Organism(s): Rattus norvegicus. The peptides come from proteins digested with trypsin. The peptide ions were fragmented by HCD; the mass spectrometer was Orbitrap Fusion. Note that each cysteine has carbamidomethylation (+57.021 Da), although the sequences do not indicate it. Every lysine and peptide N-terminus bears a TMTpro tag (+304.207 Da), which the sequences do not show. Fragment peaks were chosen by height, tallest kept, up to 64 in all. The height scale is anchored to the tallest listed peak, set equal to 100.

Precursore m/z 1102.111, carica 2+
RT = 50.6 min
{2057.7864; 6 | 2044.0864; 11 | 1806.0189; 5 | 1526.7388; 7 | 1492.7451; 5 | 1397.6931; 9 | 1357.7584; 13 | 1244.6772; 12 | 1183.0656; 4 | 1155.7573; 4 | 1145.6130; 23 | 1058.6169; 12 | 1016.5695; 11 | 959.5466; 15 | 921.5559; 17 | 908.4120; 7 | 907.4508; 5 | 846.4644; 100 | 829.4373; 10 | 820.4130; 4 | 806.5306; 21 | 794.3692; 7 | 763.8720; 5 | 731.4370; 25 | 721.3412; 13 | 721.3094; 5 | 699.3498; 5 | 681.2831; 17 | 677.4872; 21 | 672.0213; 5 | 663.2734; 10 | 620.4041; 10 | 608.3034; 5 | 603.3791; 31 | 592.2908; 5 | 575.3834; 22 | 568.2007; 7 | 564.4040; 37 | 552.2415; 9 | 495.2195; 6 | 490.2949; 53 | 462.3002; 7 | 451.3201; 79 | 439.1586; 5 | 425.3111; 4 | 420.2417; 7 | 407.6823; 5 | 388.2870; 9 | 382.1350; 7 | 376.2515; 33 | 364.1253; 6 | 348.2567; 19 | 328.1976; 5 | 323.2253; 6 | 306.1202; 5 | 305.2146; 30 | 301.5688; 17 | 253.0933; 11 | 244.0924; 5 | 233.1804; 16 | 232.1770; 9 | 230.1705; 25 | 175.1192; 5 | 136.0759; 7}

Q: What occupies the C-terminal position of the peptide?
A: Lysine, K.

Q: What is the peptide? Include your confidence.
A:
- ANLQDIGEHDELLK	high

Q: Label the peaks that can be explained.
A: 244.0924 [int(QD)]; 253.0933 [int(HD)]; 305.2146 [intact tag]; 348.2567 [a1]; 364.1253 [int(EHD-H2O)]; 376.2515 [b1]; 382.1350 [int(EHD)]; 439.1586 [int(GEHD)]; 451.3201 [y1]; 462.3002 [a2]; 490.2949 [b2]; 495.2195 [int(HDEL)]; 564.4040 [y2]; 575.3834 [a3]; 603.3791 [b3]; 677.4872 [y3]; 699.3498 [b10²⁺]; 731.4370 [b4]; 763.8720 [b11²⁺]; 806.5306 [y4]; 820.4130 [b12²⁺]; 829.4373 [b5-NH3]; 846.4644 [b5]; 921.5559 [y5]; 959.5466 [b6]; 1016.5695 [b7]; 1058.6169 [y6]; 1145.6130 [b8]; 1244.6772 [y8]; 1357.7584 [y9]; 1397.6931 [b10]; 1526.7388 [b11]

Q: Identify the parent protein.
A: Nitric oxide synthase 1 (Nos1, P29476), residues 189 to 202.

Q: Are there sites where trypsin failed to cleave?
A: None present.